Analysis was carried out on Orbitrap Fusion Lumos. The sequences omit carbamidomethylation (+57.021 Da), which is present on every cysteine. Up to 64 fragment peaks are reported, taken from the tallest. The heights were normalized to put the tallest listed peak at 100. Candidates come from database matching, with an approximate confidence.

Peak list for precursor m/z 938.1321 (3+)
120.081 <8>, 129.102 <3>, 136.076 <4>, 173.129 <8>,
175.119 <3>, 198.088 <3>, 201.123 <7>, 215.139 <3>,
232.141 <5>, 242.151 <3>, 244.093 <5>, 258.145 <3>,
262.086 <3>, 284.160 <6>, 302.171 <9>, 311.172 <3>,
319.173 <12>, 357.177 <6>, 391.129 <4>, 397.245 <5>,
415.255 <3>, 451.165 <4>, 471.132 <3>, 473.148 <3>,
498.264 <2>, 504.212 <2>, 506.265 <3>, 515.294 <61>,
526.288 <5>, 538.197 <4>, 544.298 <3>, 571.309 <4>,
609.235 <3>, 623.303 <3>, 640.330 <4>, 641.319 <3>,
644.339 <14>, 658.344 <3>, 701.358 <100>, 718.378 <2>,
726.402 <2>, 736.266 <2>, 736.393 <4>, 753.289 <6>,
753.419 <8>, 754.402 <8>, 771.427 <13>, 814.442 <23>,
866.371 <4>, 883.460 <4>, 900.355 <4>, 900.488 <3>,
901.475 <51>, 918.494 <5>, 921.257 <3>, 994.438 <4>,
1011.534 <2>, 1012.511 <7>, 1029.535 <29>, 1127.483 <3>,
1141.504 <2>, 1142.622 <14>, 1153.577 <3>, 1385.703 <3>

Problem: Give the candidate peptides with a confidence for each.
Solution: SLTLENLFGSAFM(+15.99)NELQSIGEPVSGR
Certainty: almost certain
Could also be: none

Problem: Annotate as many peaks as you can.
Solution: y1 at 175.119, y2 at 232.141, y3 at 319.173, y5 at 515.294, y6 at 644.339, y7 at 701.358, y8 at 814.442, y9 at 901.475, y10 at 1029.535, y11 at 1142.622, y13 at 1385.703, b2 at 201.123, b3 at 302.171, b4 at 415.255, b5 at 544.298, b6 at 658.344, b7 at 771.427, b8 at 918.494, y5-NH3 at 498.264, y9-H2O at 883.460, y10-NH3 at 1012.511, y10-H2O^2 at 506.265, b3-H2O at 284.160, b4-H2O at 397.245, b5-H2O at 526.288, b6-H2O at 640.330, b6-NH3 at 641.319, b7-H2O at 753.419, b7-NH3 at 754.402, b8-H2O at 900.488, a2 at 173.129, int. LT at 215.139, int. LQ at 242.151, int. EN at 244.093, int. SIG at 258.145, int. M(+15.99)N at 262.086, int. LEN at 357.177, int. M(+15.99)NE at 391.129, int. M(+15.99)NEL at 504.212, int. FM(+15.99)NE at 538.197, imm(F) at 120.081

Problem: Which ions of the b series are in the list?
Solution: b2, b3, b4, b5, b6, b7 and b8.

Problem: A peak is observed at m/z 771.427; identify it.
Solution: m/z 771.427 represents b7, namely the first 7 residues (SLTLENL), charge 1+.